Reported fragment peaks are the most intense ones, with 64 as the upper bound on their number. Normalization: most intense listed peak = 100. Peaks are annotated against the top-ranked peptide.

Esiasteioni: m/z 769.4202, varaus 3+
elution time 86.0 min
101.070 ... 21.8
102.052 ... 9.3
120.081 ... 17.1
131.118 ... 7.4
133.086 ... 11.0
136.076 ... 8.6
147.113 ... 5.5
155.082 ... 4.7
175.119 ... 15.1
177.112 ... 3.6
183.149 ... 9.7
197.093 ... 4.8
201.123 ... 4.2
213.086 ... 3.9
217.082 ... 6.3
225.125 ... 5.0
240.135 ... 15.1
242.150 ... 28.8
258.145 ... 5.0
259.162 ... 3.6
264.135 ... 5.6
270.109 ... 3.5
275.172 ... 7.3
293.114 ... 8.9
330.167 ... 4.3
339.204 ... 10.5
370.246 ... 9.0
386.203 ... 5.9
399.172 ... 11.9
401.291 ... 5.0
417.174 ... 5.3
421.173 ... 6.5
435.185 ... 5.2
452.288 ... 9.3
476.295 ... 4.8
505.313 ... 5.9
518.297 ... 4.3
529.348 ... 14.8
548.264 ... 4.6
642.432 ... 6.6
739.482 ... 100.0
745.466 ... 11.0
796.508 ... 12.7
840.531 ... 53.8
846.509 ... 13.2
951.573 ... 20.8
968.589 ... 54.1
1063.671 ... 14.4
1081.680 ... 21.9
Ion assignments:
101.070,imm(Q)
120.081,imm(F)
136.076,imm(Y)
175.119,y1+
201.123,internal-SL
217.082,internal-SE
240.135,b3-H2O+
242.150,internal-LQ
258.145,b3+
293.114,internal-YE
330.167,internal-SEI
339.204,internal-PIQ
370.246,y6++
386.203,b4+
401.291,y3+
421.173,internal-QYE
435.185,internal-EFAS
452.288,internal-PIQL
529.348,y4+
642.432,y5+
739.482,y6+
840.531,y7+
951.573,y8-NH3+
968.589,y8+
1063.671,y9-H2O+
1081.680,y9+
First choice: GSLQYEFASEILQTPIQLIR (confidence 99%)
Monoisotopic mass: 2305.2318 Da | Error: +3.0 ppm | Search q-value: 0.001 | Protein: Vitellogenin (EOD39_12989, A0A662YPP2) | Protein positions: 279-298

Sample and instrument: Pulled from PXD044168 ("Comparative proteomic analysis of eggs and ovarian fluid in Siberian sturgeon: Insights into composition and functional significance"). Organism of origin: Acipenser baerii. Proteins were proteolysed with trypsin. Measured on Orbitrap Exploris 480.